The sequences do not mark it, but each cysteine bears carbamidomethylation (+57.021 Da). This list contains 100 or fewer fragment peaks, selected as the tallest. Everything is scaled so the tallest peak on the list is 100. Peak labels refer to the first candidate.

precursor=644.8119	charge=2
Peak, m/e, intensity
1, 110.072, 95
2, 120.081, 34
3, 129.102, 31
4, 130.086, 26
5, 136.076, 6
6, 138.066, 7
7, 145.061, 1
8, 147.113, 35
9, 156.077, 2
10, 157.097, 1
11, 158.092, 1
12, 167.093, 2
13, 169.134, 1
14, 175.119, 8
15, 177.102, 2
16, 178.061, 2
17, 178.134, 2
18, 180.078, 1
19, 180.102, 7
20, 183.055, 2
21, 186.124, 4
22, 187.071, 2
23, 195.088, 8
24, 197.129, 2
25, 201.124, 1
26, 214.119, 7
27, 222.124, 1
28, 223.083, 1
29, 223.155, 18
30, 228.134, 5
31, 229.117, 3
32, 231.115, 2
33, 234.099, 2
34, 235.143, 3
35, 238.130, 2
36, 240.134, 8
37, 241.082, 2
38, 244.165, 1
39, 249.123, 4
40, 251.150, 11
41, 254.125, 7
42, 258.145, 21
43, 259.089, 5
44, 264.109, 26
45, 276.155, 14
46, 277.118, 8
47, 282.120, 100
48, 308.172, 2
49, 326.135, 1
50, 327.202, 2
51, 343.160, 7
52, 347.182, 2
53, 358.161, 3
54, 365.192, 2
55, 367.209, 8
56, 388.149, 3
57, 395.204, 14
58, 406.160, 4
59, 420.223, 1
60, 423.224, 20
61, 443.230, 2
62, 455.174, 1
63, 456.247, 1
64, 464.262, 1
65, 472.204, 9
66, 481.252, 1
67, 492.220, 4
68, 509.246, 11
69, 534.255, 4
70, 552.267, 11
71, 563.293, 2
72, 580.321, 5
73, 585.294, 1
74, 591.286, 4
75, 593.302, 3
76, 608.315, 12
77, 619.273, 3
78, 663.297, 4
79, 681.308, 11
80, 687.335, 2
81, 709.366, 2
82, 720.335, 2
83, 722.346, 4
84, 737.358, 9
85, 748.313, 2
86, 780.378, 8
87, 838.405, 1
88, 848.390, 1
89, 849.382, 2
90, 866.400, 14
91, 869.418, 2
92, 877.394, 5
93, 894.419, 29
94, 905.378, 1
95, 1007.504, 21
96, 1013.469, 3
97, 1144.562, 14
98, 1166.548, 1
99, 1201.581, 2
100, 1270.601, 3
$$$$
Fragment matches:
* 110.072 = imm(H)
* 120.081 = imm(F)
* 129.102 = y1-H2O
* 130.086 = y1-NH3
* 145.061 = b2
* 147.113 = y1
* 167.093 = int(GH-CO)
* 186.124 = int(NV-CO)
* 195.088 = int(GH)
* 201.124 = int(VE-CO)
* 214.119 = int(NV)
* 223.155 = int(HI-CO)
* 228.134 = int(IN)
* 229.117 = int(VE)
* 249.123 = int(EF-CO)
* 251.150 = int(HI)
* 254.125 = a3
* 258.145 = y2-H2O
* 264.109 = b3-H2O
* 276.155 = y2
* 277.118 = int(EF)
* 282.120 = b3
* 308.172 = int(GHI)
* 327.202 = int(INV)
* 343.160 = int(NVE)
* 358.161 = int(VEE)
* 365.192 = int(HIN)
* 367.209 = a4
* 388.149 = int(EEF-H2O)
* 395.204 = b4
* 406.160 = int(EEF)
* 423.224 = y3
* 456.247 = int(INVE)
* 464.262 = int(HINV)
* 472.204 = int(NVEE)
* 481.252 = a5
* 492.220 = b5-NH3
* 509.246 = b5
* 534.255 = y4-H2O
* 552.267 = y4
* 580.321 = a6
* 591.286 = b6-NH3
* 608.315 = b6
* 663.297 = y5-H2O
* 681.308 = y5
* 709.366 = a7
* 720.335 = b7-NH3
* 737.358 = b7
* 780.378 = y6
* 838.405 = a8
* 848.390 = b8-H2O
* 866.400 = b8
* 877.394 = y7-NH3
* 894.419 = y7
* 1007.504 = y8
* 1013.469 = b9
* 1144.562 = y9
* 1201.581 = y10
Ranking:
  SGHINVEEFEK 99%
PTMs: none
Elemental formula: C56H85N15O20
Calculated monoisotopic mass: 1287.6095 Da
Precursor error: -0.2 ppm
Bonds covered: 10 of 10
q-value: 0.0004
Residues the ladder does not order: none

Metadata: The study covers Spodoptera frugiperda and Trichoplusia ni. The sample: strain: Sf21; material: cells; extract: tryptic peptides, high pH reversed-phase prefractionated; method: MaxQuant Andromeda peak list, HCD FTMS. The protein sample was treated with trypsin for digestion. Fragment peaks have been charge-reduced to 1+ wherever their charge could be determined.